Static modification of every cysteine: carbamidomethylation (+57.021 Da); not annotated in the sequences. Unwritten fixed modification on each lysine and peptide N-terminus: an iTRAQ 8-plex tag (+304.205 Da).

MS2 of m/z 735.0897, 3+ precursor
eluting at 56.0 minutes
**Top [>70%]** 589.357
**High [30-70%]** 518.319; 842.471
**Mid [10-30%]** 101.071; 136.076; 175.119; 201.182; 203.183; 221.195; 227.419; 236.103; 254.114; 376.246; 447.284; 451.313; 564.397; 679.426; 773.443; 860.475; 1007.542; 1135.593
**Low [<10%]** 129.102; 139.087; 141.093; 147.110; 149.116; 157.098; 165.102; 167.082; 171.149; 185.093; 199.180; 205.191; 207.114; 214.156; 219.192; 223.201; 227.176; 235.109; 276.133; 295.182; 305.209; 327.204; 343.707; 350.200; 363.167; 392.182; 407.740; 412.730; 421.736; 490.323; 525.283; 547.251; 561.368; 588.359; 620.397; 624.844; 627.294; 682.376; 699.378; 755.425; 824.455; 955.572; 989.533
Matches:
1) AAAAPSSFQLLYDLK 99%
Calculated monoisotopic mass: 2202.2510 Da | Backbone bonds with an ion: 12 of 14 | Observed mass: 2202.247 Da | Stretches of unproven order: P5-S6, L11-Y12
What each peak is:
101.071 → immonium Q
136.076 → immonium Y
276.133 → internal-FQ
305.209 → tag ion
376.246 → b1
392.182 → internal-LYD
447.284 → b2
451.313 → y1
490.323 → a3
518.319 → b3
547.251 → internal-PSSFQ
564.397 → y2
589.357 → b4
679.426 → y3
755.425 → b6-H2O
773.443 → b6
842.471 → b7-H2O
860.475 → b7
955.572 → y5
989.533 → b8-H2O
1007.542 → b8
1135.593 → b9

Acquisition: The sample derives from Capra hircus. Sample details: strain: Anhui white goat; material: ovary; itraq mix: prepubertal and pubertal ovaries. Peptides were generated by digestion with trypsin. Instrument of acquisition: Q Exactive HF.